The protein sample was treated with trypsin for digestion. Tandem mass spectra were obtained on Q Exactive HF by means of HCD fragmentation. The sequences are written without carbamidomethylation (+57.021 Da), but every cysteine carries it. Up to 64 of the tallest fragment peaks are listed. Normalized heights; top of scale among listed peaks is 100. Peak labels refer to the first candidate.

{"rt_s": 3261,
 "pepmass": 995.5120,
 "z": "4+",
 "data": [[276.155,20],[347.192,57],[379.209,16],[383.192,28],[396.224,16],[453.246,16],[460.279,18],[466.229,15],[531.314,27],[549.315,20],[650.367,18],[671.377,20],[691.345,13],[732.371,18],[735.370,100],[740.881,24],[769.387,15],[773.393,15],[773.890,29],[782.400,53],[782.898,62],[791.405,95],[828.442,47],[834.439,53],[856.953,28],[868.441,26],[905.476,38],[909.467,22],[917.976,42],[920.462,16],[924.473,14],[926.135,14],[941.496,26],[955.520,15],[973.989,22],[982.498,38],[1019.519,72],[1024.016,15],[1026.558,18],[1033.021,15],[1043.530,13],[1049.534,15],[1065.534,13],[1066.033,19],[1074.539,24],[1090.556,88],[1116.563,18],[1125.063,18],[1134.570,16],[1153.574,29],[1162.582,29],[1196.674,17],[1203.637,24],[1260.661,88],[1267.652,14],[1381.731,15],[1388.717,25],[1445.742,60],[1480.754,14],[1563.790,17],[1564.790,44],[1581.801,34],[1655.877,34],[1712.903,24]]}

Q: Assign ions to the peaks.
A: 735.370 y7, 791.405 b15^2, 1090.556 y11, 1260.661 y13, 1019.519 y10, 782.898 b15-NH3^2, 1445.742 y15, 347.192 y3, 834.439 y8, 782.400 b15-H2O^2, 828.442 y17^2, 917.976 b18^2, 982.498 b19^2, 905.476 y9, 1581.801 b15, 1655.877 y17, 1162.582 b23^2, 1153.574 b23-H2O^2, 856.953 y18^2, 383.192 internal-PGVE, 531.314 y5, 868.441 b17^2, 941.496 b9, 1388.717 y14, 740.881 b14^2, 1074.539 b21-H2O^2, 1203.637 y12, 1712.903 y18, 973.989 b19-NH3^2, 909.467 b18-NH3^2, 671.377 y7-CH4SO, 549.315 b5, 276.155 y2, 460.279 y4, 1125.063 b22-H2O^2, 650.367 b6, 1026.558 y11-CH4SO, 732.371 b14-NH3^2, 1563.790 b15-H2O, 379.209 b3, 396.224 internal-PLGQ, 453.246 y9^2, 1033.021 b20^2, 1024.016 b20-H2O^2, 955.520 y10-CH4SO, 1267.652 b25^2, 926.135 b28^3, 1480.754 b14, 924.473 b9-NH3, 691.345 b13^2

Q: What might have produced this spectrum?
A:
1) QLHAVTPGHPEVDVTPGVETTTGPLGQGLANAVGM(+15.99)ALAEK (prob. 99%)

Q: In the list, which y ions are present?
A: y2, y3, y4, y5, y7, y8, y9, y10, y11, y12, y13, y14, y15, y17 and y18.

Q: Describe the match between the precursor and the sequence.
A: Calculated m/z 995.5112 implies an error of +0.8 ppm.